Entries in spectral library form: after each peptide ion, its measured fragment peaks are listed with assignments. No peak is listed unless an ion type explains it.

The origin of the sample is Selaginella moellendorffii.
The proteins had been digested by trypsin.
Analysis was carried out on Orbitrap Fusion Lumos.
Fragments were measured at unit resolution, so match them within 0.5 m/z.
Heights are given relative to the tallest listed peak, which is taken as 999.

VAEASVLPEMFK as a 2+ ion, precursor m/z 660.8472
651.6 -- 999 "y5"
764.6 -- 789 "y6"
652.5 -- 556 "y5 isotope"
950.7 -- 398 "y8"
863.7 -- 346 "y7"
765.6 -- 292 "y6 isotope"
539.5 -- 218 "b6-H2O"
1021.8 -- 214 "y9"
557.5 -- 187 "b6"
951.7 -- 165 "y8 isotope"
864.7 -- 146 "y7 isotope"
576.1 -- 113 "y10++"
1150.8 -- 108 "y10"
1022.7 -- 92 "y9 isotope"
371.3 -- 63 "b4"
458.3 -- 63 "b5"
1151.8 -- 60 "y10 isotope"
440.4 -- 50 "b5-H2O"
558.4 -- 49 "b6 isotope"
540.5 -- 41 "b6-H2O isotope"
1027.8 -- 37 "b10"
300.3 -- 37 "b3"
Confidence in the match: 0.99

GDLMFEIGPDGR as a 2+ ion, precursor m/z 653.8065
501.4 -- 999 "y5"
806.6 -- 753 "b7"
890.6 -- 490 "y8"
863.6 -- 403 "b8"
444.3 -- 390 "y4"
743.6 -- 340 "y7"
614.5 -- 331 "y6"
807.5 -- 279 "b7 isotope"
693.4 -- 242 "b6"
644.8 -- 233 "prec-H2O++"
891.6 -- 170 "y8 isotope"
502.4 -- 166 "y5 isotope"
564.4 -- 161 "b5"
864.6 -- 146 "b8 isotope"
788.6 -- 112 "b7-H2O"
744.6 -- 90 "y7 isotope"
675.4 -- 89 "b6-H2O"
1021.7 -- 87 "y9"
567.9 -- 81 "y10++"
694.5 -- 76 "b6 isotope"
615.5 -- 75 "y6 isotope"
417.3 -- 65 "b4"
845.5 -- 63 "b8-H2O"
445.5 -- 58 "y4 isotope"
789.5 -- 53 "b7-H2O isotope"
511.5 -- 50 "y9++"
565.4 -- 45 "b5 isotope"
546.4 -- 37 "b5-H2O"
1022.7 -- 36 "y9 isotope"
1075.7 -- 36 "b10"
232.2 -- 35 "y2"
Confidence in the match: 0.99

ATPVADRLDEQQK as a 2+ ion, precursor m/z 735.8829
650.2 -- 999 "y11++"
727.2 -- 609 "prec-H2O++"
939.7 -- 273 "b9"
940.7 -- 196 "b9 isotope"
1068.8 -- 165 "b10"
916.7 -- 165 "y7"
1069.8 -- 102 "b10 isotope"
514.4 -- 86 "y4-H2O"
532.5 -- 81 "y4"
1196.8 -- 81 "b11"
917.7 -- 77 "y7 isotope"
1031.6 -- 55 "y8"
700.6 -- 53 "y12++"
385.4 -- 50 "y3-H2O"
1325.0 -- 47 "b12"
647.5 -- 46 "y5"
1197.9 -- 44 "b11 isotope"
922.7 -- 44 "b9-NH3"
533.6 -- 38 "y4 isotope"
Confidence in the match: 0.99

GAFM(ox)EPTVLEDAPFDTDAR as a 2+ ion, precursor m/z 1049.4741
1249.9 -- 999 "y11"
1547.0 -- 901 "y14"
821.6 -- 852 "y7"
1136.8 -- 530 "y10"
1277.9 -- 410 "b12"
849.7 -- 380 "b8"
892.6 -- 363 "y8"
1007.7 -- 353 "y9"
1250.9 -- 342 "y11 isotope"
1548.1 -- 331 "y14 isotope"
962.7 -- 278 "b9"
985.8 -- 210 "y17++"
1008.7 -- 191 "y9 isotope"
822.6 -- 189 "y7 isotope"
1137.8 -- 165 "y10 isotope"
831.6 -- 165 "b8-H2O"
1091.8 -- 158 "b10"
1259.8 -- 134 "b12-H2O"
1278.9 -- 125 "b12 isotope"
1348.9 -- 111 "y12"
963.7 -- 97 "b9 isotope"
934.7 -- 94 "a9"
850.7 -- 84 "b8 isotope"
Confidence in the match: 0.99